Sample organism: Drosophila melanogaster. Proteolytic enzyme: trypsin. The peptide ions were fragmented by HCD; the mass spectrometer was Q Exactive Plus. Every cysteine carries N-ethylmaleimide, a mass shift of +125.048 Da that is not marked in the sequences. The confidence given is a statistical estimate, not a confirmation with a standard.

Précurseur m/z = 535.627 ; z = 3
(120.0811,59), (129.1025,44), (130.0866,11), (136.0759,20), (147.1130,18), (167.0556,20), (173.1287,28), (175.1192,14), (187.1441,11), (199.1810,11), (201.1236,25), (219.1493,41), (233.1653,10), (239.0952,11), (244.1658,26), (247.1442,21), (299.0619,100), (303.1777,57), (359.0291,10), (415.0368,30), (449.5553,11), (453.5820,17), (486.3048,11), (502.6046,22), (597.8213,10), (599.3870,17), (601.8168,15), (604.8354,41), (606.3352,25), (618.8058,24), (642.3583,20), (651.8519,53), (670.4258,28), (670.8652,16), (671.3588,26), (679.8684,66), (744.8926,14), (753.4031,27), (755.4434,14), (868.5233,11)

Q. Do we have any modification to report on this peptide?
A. No reportable modification.

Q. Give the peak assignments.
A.
120.0811,Imm-F
173.1287,internal-SI-CO
175.1192,y1
201.1236,internal-SI
219.1493,a2
247.1442,b2
303.1777,y2
453.5820,y11+++
502.6046,y12+++
597.8213,y10-NH3++
606.3352,y10++
651.8519,b11++
670.8652,y11-H2O++
671.3588,y5
679.8684,y11++
744.8926,y12-NH3++
753.4031,y12++

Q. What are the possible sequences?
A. VFFSSIRPPRDQR - firm, 99%